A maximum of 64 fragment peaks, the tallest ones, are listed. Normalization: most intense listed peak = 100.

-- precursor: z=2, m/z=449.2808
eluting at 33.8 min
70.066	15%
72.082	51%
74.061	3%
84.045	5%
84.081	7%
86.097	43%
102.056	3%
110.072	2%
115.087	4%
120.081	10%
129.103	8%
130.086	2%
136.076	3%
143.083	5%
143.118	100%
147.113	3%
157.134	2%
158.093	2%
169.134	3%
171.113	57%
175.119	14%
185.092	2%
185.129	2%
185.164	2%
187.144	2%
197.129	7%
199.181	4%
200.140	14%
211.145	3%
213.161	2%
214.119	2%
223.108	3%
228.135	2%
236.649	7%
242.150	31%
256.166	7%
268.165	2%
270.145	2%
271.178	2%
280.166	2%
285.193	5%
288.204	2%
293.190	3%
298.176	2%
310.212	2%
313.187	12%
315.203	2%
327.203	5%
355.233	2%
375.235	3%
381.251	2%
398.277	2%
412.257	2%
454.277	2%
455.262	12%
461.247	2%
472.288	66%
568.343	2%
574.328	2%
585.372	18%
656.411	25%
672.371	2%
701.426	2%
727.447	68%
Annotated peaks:
y1: 175.119
y2: 288.204
y3: 375.235
y4: 472.288
y4++: 236.649
y5: 585.372
y5++: 293.190
y6: 656.411
y7: 727.447
b2: 171.113
b3: 242.150
b4: 313.187
y1-NH3: 158.093
y2-NH3: 271.178
y4-H2O: 454.277
y4-NH3: 455.262
y4-NH3++: 228.135
y5-NH3: 568.343
a2: 143.118
a4: 285.193
int. AA-CO: 115.087
int. AA: 143.083
int. AL-CO: 157.134
int. PS: 185.092
int. AL: 185.129
int. LP: 211.145
int. AAL: 256.166
int. LPS-H2O: 280.166
int. LPS: 298.176
int. VAAL: 355.233
imm(P): 70.066
imm(V): 72.082
imm(L/I): 86.097
Top candidate: AVAALPSLR
Chance of being right: 0.99
Molecular formula: C40H72N12O11; Error: +3.0 ppm; Share of listed intensity explained: 84%; Bonds covered: 7 of 8; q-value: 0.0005; Order taken from the database: A1-V2

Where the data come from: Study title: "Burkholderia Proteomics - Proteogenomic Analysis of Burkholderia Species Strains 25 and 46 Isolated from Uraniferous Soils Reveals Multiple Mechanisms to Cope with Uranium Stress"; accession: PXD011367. Sample source (organism): Burkholderia sp. H5.7(2011). Protein cleavage by trypsin. Tandem mass spectra were obtained on Q Exactive.